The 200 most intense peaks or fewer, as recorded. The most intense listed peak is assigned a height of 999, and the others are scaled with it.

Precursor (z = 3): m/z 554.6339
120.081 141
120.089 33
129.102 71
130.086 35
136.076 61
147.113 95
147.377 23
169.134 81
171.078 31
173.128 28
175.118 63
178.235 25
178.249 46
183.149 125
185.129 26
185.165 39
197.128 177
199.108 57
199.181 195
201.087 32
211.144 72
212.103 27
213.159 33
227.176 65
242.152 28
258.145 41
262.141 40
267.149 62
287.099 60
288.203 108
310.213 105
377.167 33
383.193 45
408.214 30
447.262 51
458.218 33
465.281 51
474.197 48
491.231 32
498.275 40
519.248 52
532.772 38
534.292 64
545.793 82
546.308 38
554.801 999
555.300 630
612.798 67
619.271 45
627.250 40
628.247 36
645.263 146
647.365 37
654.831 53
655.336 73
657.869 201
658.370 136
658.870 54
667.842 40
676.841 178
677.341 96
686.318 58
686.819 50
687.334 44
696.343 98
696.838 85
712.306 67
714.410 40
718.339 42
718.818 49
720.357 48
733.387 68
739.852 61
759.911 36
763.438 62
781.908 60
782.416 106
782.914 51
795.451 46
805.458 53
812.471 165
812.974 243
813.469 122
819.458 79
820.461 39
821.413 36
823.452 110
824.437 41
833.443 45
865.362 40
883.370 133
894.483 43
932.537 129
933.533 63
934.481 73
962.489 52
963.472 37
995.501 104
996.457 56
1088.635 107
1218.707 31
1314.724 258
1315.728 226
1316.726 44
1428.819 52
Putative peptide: VPLPEGVIATISTAQK, carrying a potassium ion in place of a proton (+37.956 Da) at an undetermined site (highly likely, 90%)
Organism: Caenorhabditis elegans; Precursor neutral mass: 1660.880 Da
Matched peaks: 129.102 = y1-H2O, 130.086 = y1-NH3, 147.113 = y1, 169.134 = a2, 197.128 = b2, 258.145 = y2-NH3, 310.213 = b3, 447.262 = y4, 534.292 = y5, 647.365 = y6, 667.842 = y13-H2O^2, 676.841 = y13^2, 677.341 = y13^2 13C, 733.387 = y14^2, 781.908 = y15^2, 782.416 = y15^2 13C, 782.914 = y15^2 13C2, 819.458 = y8, 820.461 = y8 13C, 932.537 = y9, 933.533 = y9 13C, 1088.635 = y11

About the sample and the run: Sample: Caenorhabditis elegans. Sample details: material: whole body; genotype: wild type; treatment: Escherichia coli OP50 (control); time: 12 h post L4 (young adult); medium: peptone-free medium plates. Proteins were subjected to digestion with trypsin. Note that the data were acquired on Orbitrap Fusion Lumos with HCD fragmentation.